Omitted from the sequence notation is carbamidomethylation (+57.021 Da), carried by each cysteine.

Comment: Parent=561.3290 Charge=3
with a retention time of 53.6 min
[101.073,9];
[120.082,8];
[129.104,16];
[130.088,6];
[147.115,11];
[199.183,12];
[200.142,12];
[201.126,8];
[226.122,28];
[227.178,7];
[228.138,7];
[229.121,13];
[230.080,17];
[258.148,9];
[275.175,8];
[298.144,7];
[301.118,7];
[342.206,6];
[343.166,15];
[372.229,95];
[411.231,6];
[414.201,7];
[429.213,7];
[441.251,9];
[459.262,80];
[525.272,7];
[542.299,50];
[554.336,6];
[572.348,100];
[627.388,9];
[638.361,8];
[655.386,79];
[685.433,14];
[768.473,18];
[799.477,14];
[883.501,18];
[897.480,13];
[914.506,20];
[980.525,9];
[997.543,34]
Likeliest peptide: KNDALLLDNIISPQK [99%]
Chemical formula: C74H128N20O24; Calculated mass: 1680.9410 Da; Share of listed intensity explained: 97%; Bonds covered: 11 of 14; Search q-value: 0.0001; Source protein: PepSY domain-containing protein (RAK27_13090, A0AAW9JVG5); Location: 140-154; Species: Carnobacterium maltaromaticum; Order not shown by the fragments: K1-A4
Explained peaks: 147.115 y1 +K; 275.175 y2 +Q; 372.229 y3 +P; 459.262 y4 +S; 572.348 y5 +I; 685.433 y6 +I; 799.477 y7 +N; 914.506 y8 +D; 627.388 y11^2 +LLL; 429.213 b4; 542.299 b5 +L; 655.386 b6 +L; 768.473 b7 +L; 883.501 b8 +D; 997.543 b9 +N; 129.104 y1-H2O; 130.088 y1-NH3; 258.148 y2-NH3; 441.251 y4-H2O; 554.336 y5-H2O; 897.480 y8-NH3; 226.122 b2-NH3; 525.272 b5-NH3; 638.361 b6-NH3; 980.525 b9-NH3; 199.183 int. LL-CO; 200.142 int. NI-CO; 201.126 int. IS; 227.178 int. LL; 228.138 int. NI; 229.121 int. LD; 230.080 int. ND; 301.118 int. NDA; 342.206 int. LLD; 343.166 int. LDN; 414.201 int. NDAL; 101.073 Q immonium

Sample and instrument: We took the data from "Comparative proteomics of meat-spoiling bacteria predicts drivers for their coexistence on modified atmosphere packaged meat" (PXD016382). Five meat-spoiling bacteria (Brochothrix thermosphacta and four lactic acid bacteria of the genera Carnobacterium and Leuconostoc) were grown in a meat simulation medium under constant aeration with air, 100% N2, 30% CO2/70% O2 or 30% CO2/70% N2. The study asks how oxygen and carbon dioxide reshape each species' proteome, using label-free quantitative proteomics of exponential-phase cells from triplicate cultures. Conditions of this sample: material: bacterial cells; medium: meat simulation medium; time: exponential growth phase. Proteolytic enzyme: trypsin. Acquisition details: instrument Q Exactive HF-X, fragmentation HCD.